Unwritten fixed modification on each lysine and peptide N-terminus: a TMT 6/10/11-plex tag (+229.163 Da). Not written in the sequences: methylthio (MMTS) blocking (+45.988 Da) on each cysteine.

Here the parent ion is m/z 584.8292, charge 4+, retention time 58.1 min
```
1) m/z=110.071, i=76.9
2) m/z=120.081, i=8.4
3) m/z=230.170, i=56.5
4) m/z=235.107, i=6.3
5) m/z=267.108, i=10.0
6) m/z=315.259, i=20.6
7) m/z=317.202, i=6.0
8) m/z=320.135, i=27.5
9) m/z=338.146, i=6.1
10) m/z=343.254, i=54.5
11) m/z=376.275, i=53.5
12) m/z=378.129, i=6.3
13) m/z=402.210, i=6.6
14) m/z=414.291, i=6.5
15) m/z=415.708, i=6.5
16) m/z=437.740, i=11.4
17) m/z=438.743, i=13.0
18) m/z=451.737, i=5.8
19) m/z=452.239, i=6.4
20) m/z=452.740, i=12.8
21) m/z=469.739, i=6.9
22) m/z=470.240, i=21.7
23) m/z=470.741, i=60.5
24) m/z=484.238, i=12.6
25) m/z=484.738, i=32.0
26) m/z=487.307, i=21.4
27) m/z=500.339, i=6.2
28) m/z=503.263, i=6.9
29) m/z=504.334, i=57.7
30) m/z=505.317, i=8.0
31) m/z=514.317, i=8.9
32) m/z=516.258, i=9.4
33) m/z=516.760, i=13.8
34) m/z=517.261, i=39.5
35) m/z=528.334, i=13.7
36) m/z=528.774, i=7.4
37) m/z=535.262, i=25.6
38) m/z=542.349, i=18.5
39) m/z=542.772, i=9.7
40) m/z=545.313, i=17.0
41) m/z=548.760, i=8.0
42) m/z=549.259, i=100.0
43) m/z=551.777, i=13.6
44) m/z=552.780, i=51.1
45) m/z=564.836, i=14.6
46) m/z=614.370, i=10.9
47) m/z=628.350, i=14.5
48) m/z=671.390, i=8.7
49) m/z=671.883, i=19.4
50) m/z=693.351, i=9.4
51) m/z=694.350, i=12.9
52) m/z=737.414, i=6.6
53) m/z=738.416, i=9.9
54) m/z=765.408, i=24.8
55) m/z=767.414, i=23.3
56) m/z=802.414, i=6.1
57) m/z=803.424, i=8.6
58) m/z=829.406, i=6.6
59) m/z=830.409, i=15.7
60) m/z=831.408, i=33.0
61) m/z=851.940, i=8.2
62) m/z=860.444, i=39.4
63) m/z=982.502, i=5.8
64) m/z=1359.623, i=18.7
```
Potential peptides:
1. IP[Oxidation]EGEKVDFDDIQK | likely
Precursor neutral mass: 2335.288 Da
Peak labels:
y2	504.334
cleaved tag	230.170
b1	343.254
y1	376.275
b11^2	860.444
y2-17	487.307
a1	315.259
b8^2	671.883
b6^2	564.836
y11^4	438.743
b7^2	614.370
immonium F	120.081
internal DFD	378.129

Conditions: The sample material stems from Mus musculus. The sample: strain: C57BL/6J; material: quadriceps muscle; extract: TiO2 phosphopeptide enrichment (acetyl-lysine flow-through); sex: female; mixed groups: young, aged, aged + Corylin, pooled reference. The sample was digested using trypsin. The instrument was Orbitrap Fusion Lumos.